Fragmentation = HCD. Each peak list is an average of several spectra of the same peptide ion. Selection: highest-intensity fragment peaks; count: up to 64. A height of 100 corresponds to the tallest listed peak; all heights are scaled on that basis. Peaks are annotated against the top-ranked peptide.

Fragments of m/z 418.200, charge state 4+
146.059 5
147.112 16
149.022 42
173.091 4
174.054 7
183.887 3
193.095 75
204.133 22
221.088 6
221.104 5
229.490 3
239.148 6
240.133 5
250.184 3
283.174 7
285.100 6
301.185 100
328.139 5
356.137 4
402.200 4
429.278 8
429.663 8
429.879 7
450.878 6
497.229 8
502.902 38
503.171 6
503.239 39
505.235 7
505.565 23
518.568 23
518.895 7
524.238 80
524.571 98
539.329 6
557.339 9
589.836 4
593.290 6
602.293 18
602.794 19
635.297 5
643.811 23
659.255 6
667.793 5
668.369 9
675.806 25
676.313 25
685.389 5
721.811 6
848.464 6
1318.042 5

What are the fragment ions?
* 147.112 = y1
* 204.133 = y2
* 283.174 = y3-H2O
* 301.185 = y3
* 402.200 = prec-CH4SO^4+
* 429.278 = y4
* 450.878 = y10^3+
* 503.171 = M[Oxidation]H[Oxidation]W[Oxidation] internal
* 505.235 = y11^3+
* 524.238 = y12^3+
* 524.571 = y12^3+ M+1
* 557.339 = y5
* 602.293 = y9^2+
* 602.794 = y9^2+ M+1
* 643.811 = y10-CH4SO^2+
* 668.369 = y6-NH3
* 675.806 = y10^2+
* 676.313 = y10^2+ M+1
* 685.389 = y6
* 848.464 = y7

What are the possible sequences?
VGYM[Oxidation]H[Oxidation]W[Oxidation]YQQKPGK (secure)

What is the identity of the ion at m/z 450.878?
m/z 450.878 is due to y10^3+, that is, the last 10 residues (MHWYQQKPGK), charge 3+.

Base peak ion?
Identity of m/z 301.185: y3 - the last 3 residues (PGK), charge 1+.

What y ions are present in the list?
y1, y2, y3, y4, y5, y6, y7, y9, y10, y11 and y12.